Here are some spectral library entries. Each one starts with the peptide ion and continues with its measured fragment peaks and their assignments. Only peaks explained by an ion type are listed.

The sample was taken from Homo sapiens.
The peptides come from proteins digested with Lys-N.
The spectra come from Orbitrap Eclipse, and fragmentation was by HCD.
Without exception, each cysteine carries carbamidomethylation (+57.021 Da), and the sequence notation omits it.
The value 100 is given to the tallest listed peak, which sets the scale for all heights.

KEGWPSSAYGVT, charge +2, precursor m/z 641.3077
```
#1 120.065|39 <y1>
#2 129.102|33 <internal GV-CO>
#3 136.075|40 <imm. Y>
#4 157.096|13 <internal GV>
#5 159.091|10 <imm. W>
#6 185.093|5 <internal PS>
#7 201.121|4 <y2-H2O>
#8 219.133|9 <y2>
#9 221.091|7 <internal YG>
#10 240.133|5 <b2-H2O>
#11 244.105|5 <internal GW>
#12 258.143|13 <b2>
#13 276.156|3 <y3>
#14 315.164|4 <b3>
#15 343.160|9 <internal PSSA>
#16 413.195|5 <b8-H2O^2>
#17 439.213|4 <y4>
#18 473.249|9 <a4>
#19 501.243|24 <b4>
#20 506.224|11 <internal PSSAY>
#21 532.247|8 <b10^2>
#22 563.242|9 <internal PSSAYG>
#23 632.303|4 <parent-H2O^2>
#24 754.350|7 <b7-H2O>
#25 772.362|8 <b7>
#26 781.376|6 <y8>
#27 825.399|5 <b8-H2O>
#28 843.395|32 <b8>
#29 978.461|8 <a9>
#30 1006.461|15 <b9>
#31 1035.485|12 <a10>
#32 1045.475|13 <b10-H2O>
#33 1063.480|100 <b10>
#34 1134.548|8 <a11>
#35 1162.548|13 <b11>
```
P(correct): 99%